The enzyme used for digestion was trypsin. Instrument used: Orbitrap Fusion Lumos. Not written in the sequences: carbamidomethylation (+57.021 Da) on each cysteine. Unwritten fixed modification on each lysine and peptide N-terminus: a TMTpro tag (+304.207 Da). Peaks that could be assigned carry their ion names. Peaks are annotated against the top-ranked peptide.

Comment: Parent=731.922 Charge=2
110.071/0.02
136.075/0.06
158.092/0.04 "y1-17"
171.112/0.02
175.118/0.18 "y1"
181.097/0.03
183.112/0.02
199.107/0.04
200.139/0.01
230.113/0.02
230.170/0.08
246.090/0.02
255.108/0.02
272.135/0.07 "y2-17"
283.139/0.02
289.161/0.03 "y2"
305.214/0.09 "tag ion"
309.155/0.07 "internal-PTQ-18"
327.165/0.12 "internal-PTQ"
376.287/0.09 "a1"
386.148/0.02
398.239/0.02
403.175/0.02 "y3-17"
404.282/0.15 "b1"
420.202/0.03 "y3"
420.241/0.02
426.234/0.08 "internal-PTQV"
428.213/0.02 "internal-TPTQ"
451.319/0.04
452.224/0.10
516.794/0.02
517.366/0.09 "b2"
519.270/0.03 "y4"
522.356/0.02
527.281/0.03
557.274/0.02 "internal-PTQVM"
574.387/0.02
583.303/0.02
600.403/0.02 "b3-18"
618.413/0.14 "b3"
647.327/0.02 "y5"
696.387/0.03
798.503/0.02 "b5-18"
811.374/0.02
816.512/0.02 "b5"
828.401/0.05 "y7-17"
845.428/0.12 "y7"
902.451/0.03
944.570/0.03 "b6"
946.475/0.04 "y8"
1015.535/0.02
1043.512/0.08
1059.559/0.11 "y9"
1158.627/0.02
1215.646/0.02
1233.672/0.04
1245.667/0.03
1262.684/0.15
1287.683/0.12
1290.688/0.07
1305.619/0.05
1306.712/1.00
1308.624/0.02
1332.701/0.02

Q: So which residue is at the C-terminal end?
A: R, that is, arginine.

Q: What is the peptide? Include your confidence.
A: VLTPTQVMNR
How sure: near certain